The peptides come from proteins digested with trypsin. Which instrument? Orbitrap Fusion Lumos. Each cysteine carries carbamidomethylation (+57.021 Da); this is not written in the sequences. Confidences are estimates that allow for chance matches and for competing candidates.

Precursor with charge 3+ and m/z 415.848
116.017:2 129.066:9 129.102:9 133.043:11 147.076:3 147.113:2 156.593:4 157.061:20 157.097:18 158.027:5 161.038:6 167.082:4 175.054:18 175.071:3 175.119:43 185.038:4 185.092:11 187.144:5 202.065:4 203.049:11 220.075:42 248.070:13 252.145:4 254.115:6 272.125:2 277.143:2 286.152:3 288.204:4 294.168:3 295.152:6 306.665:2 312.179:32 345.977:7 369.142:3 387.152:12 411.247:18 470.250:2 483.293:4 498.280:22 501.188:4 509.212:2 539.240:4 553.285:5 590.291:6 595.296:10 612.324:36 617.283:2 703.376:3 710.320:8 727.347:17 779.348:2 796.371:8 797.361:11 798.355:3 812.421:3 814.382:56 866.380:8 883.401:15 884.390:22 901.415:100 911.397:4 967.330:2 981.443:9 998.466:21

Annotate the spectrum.
a1 (133.043), internal-SS-CO (147.076), y2^2+ (156.593), internal-SS-H2O (157.061), internal-SP-CO (157.097), internal-SP-H2O (167.082), internal-SS (175.071), y1 (175.119), internal-SP (185.092), a2 (220.075), b2 (248.070), internal-SPS-H2O (254.115), internal-SPS (272.125), y2-H2O (294.168), y2-NH3 (295.152), y5^2+ (306.665), y2 (312.179), internal-PSSD (387.152), y3 (411.247), y4 (498.280), y5-NH3 (595.296), y5 (612.324), y6-NH3 (710.320), y6 (727.347), y7-H2O (796.371), y7-NH3 (797.361), y7 (814.382), y8-H2O (883.401), y8-NH3 (884.390), y8 (901.415), y9-NH3 (981.443), y9 (998.466)

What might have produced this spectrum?
  CSPSSDNSVHR, 99%

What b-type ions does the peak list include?
b2.

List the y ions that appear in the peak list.
y1, y2, y3, y4, y5, y6, y7, y8 and y9.

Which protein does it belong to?
Cystatin domain-containing protein (g.38869, A0A1B6GQ47, Cuerna arida), residues 166 to 176 (shared; other genes: 3).

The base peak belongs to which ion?
The ion at m/z 901.415 is y8, corresponding to the last 8 residues (SSDNSVHR), charge 1+.